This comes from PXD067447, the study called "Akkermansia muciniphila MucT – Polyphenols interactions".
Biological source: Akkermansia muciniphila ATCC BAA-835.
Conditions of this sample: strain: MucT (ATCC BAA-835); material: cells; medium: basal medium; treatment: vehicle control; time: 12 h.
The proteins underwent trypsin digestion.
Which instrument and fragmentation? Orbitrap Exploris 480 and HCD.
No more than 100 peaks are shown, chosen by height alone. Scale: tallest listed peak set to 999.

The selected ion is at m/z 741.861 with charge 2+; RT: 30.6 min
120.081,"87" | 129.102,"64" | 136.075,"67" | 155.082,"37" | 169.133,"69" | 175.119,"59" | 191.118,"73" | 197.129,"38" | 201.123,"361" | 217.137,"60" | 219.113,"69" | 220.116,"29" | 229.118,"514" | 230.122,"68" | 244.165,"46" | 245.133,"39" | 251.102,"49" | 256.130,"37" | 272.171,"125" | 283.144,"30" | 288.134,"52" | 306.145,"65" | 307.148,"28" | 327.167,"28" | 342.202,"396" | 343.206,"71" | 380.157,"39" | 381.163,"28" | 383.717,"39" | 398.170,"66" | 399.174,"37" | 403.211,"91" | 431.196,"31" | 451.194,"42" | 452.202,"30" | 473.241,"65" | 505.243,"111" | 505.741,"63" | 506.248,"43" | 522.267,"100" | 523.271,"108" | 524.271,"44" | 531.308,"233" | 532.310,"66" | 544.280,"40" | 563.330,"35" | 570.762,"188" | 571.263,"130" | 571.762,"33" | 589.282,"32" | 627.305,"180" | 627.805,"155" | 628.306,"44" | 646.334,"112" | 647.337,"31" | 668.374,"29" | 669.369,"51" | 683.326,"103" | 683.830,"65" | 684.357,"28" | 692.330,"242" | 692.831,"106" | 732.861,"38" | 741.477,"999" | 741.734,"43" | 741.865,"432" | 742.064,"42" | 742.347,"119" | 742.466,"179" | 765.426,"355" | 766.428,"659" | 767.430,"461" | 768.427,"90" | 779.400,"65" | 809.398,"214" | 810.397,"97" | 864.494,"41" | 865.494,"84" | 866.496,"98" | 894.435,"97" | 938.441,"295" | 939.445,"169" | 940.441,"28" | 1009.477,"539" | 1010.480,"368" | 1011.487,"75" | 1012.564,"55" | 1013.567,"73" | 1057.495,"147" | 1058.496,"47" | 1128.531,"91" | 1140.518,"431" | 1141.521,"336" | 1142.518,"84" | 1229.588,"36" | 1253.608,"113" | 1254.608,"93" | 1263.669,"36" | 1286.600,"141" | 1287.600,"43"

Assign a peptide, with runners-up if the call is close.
{"VPGTAYDTDLFGAR": 0.90}

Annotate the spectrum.
p(2+) (741.865) | y13(2+) (692.330) | y9 (1057.495) | y12 (1286.600) | y13(2+) isotope (692.831) | y13-H2O(2+) (683.326) | y8 (894.435) | y10 (1128.531) | F immonium (120.081) | a2 (169.133) | Y immonium (136.075) | y7 (779.400) | y13-H2O(2+) isotope (683.830) | y1 (175.119) | y9 isotope (1058.496) | y12 isotope (1287.600) | b2 (197.129) | p-H2O(2+) (732.861) | y11 (1229.588) | y5 (563.330)
Likely also present: DLLMAEYDKMPR, charge 2, m/z 741.35; its peaks: b2 (229.118) | y2 (272.171) | b3 (342.202) | y3 (403.211) | b4 (473.241) | y4 (531.308) | b5 (544.280) | y5 (646.334) | y6 (809.398) | y7 (938.441) | y8 (1009.477) | y9 (1140.518) | y10 (1253.608)